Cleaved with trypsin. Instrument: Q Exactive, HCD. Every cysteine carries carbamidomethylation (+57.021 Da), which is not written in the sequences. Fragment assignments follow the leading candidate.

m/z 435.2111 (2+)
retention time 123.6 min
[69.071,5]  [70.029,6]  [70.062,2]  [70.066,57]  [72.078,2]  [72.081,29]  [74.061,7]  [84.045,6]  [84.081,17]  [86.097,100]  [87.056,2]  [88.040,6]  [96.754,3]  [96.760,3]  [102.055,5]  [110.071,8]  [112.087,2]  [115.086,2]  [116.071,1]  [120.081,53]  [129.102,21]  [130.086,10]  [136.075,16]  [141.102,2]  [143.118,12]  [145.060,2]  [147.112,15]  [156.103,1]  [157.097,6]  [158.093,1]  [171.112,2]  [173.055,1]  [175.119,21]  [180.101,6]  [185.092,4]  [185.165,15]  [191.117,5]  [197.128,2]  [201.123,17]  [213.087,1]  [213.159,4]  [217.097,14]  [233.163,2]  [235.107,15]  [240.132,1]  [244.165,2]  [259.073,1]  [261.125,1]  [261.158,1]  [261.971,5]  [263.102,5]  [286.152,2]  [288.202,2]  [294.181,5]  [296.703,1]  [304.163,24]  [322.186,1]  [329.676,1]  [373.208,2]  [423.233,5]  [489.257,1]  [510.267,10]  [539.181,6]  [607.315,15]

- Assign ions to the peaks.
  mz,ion
175.119,y(1)
322.186,y(2)
423.233,y(3)
510.267,y(4)
607.315,y(5)
304.163,y(5)^2
263.102,b(2)
158.093,y(1)-NH3
235.107,a(2)
70.066,imm P
74.061,imm T
88.040,imm D
112.087,imm R-NH3
120.081,imm F

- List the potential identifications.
  FDPSTFR - fairly confident, 95%

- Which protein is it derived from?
  W2 domain-containing protein (TRIADDRAFT_63688, B3RQ61, Trichoplax adhaerens), residues 17 to 23.

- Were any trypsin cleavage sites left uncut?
  Zero missed sites.

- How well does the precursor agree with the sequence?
  Taking 435.2112 as the calculated m/z, the error equals -0.3 ppm.